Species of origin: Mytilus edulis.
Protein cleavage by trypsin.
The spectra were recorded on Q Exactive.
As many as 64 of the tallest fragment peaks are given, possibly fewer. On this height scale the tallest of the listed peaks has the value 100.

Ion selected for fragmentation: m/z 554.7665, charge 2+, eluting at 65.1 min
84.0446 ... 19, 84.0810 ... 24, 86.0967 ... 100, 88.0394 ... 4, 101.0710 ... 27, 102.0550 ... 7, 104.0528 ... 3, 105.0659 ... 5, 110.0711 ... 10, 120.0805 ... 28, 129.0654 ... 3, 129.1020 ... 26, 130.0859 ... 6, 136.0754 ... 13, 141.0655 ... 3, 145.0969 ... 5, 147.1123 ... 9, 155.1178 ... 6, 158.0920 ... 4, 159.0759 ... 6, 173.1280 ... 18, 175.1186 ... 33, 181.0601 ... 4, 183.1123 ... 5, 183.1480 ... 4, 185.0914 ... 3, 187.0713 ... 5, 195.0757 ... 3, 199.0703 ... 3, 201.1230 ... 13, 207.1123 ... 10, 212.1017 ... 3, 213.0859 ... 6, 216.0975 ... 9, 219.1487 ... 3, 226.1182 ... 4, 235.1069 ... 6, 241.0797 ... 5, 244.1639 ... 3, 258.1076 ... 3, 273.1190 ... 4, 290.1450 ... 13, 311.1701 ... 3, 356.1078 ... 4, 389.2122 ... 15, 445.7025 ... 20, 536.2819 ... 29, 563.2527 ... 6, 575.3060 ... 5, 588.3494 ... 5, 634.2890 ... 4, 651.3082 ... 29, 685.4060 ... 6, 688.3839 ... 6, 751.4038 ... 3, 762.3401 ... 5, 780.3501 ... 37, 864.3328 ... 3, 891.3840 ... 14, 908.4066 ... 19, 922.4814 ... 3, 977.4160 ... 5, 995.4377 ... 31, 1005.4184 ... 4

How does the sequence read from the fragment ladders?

At charge 2+, a precursor m/z of 554.7665 gives a neutral mass of 1107.518 Da.

Reading the y ions from the C-terminus, with water plus a proton (19.018) as the start:
y1 175.1186: +156.1008 = R
y2 290.1450: +115.0264 = D
y3 389.2122: +99.0672 = V
y4 536.2819: +147.0697 = F
y5 651.3082: +115.0263 = D
y6 780.3501: +129.0419 = E
y7 908.4066: +128.0565 = Q
y8 995.4377: +87.0311 = S
Gap between the last y ion and the whole peptide (MH+): 113.09 = L/I

LSQEDFVDR matches; calculated mass 1107.520 Da. Telling L from I takes more than these masses.

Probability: 0.99
Assigned peaks:
  84.0446 imm E-H2O
  86.0967 imm L/I
  88.0394 imm D
  101.0710 imm Q
  102.0550 imm E
  120.0805 imm F
  158.0920 y1-NH3
  173.1280 a2
  175.1186 y1
  183.1123 b2-H2O
  201.1230 b2
  216.0975 int. SQ
  258.1076 int. QE
  273.1190 y2-NH3
  290.1450 y2
  311.1701 b3-H2O
  389.2122 y3
  445.7025 y7-H2O++
  536.2819 y4
  651.3082 y5
  762.3401 y6-H2O
  780.3501 y6
  891.3840 y7-NH3
  908.4066 y7
  995.4377 y8